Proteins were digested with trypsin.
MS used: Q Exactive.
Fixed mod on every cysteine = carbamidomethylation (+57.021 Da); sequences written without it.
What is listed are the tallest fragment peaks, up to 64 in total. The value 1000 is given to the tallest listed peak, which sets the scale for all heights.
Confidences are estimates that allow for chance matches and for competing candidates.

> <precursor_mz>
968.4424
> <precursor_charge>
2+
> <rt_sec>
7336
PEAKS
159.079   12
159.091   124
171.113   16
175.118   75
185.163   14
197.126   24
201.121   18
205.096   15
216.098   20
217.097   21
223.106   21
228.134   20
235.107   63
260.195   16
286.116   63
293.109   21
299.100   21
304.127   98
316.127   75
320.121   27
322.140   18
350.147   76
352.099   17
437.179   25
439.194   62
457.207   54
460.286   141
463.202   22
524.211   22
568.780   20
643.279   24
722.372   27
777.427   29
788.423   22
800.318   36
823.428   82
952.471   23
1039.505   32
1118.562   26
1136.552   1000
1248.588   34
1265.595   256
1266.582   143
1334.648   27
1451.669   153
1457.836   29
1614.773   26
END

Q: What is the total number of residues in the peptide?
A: It has 16 residues.

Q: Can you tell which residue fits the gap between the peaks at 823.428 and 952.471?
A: Subtraction gives 129.043, which matches the residue mass of glutamate (E) (129.043).

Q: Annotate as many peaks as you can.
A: y10 1136.552, y11 1265.595, y12 1451.669, y4 460.286, immonium W 159.091, b3-18 304.127, y7 823.428, YW internal 350.147, y1 175.118, WE internal 316.127, b2 235.107, b6 800.318, y9 1039.505, y6 722.372, SYW internal 437.179, y8 952.471, SSYW internal 524.211, b2-18 217.097, y10^2+ 568.780, b3 322.140

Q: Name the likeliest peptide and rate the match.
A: FSSYWEPSETFDATLR
Chance of being right: 99%